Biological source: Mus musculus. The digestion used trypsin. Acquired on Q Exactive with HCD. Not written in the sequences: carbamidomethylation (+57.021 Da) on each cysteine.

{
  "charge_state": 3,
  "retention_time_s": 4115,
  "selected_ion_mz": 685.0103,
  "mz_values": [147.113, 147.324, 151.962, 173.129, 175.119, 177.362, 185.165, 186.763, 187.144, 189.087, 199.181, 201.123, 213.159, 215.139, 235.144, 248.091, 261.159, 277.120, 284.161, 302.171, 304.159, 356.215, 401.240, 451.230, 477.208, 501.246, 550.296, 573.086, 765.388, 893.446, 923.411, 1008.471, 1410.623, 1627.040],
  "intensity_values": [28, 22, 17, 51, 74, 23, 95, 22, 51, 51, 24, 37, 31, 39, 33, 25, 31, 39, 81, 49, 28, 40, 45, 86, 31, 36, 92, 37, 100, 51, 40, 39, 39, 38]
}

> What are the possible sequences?
TSLVIVESTDDQSQVFER (confidence 99%)

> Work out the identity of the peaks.
int(SL-CO)	173.129
y1	175.119
int(LV-CO)	185.165
b2	189.087
int(SL)	201.123
int(LV)	213.159
int(FE)	277.120
b3-H2O	284.161
b3	302.171
y2	304.159
b4	401.240
y3	451.230
y4	550.296
y6	765.388
y7	893.446
y8	1008.471

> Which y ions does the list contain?
y1, y2, y3, y4, y6, y7 and y8.

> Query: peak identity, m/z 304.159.
m/z 304.159 corresponds to y2, i.e. the last 2 residues (ER), charge 1+.

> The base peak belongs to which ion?
That's y6 at m/z 765.388, in other words the last 6 residues (SQVFER), charge 1+.